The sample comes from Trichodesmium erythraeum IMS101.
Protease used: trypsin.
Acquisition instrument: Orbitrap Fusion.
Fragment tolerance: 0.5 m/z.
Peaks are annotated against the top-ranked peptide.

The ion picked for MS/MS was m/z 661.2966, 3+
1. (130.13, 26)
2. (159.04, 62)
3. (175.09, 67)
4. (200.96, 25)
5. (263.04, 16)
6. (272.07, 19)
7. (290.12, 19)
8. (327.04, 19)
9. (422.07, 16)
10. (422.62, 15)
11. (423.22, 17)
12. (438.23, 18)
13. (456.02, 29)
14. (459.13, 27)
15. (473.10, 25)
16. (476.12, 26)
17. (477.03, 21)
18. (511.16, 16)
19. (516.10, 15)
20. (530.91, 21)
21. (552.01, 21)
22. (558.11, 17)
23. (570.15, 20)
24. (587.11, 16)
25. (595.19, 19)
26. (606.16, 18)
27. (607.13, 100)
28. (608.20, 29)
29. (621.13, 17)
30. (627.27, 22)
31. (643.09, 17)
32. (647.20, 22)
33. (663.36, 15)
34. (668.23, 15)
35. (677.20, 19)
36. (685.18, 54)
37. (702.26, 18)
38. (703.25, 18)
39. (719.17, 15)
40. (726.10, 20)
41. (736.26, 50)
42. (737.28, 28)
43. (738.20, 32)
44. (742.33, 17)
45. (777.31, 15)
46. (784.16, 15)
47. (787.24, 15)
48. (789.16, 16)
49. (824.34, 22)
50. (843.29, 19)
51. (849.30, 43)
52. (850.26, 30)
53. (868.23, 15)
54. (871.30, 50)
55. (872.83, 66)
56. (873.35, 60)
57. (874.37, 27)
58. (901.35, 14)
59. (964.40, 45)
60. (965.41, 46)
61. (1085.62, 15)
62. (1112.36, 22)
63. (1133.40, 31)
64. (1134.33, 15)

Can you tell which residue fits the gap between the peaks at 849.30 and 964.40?
Observed 115.10, residue mass 115.03, matched to aspartate (D).

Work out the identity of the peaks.
175.09  y1
290.12  y2
476.12  y3
607.13  y4
736.26  y5
849.30  y6
964.40  y7
473.10  b4
570.15  b5
685.18  b6
871.30  b7
1133.40  b9
272.07  y2-H2O
459.13  y3-NH3
719.17  y5-NH3
327.04  b3-H2O
668.23  b6-NH3
558.11  b9-H2O²⁺
159.04  Imm-W
608.20  y4 isotope
737.28  y5 isotope
850.26  y6 isotope
1134.33  b9 isotope

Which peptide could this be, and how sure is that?
KTDQPDWFDLEMWDR (99%)

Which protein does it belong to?
Single-stranded DNA-binding protein (Tery_1149, Q116R3), residues 40 to 54.

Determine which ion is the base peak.
At m/z 607.13: y4, corresponding to the last 4 residues (MWDR), charge 1+.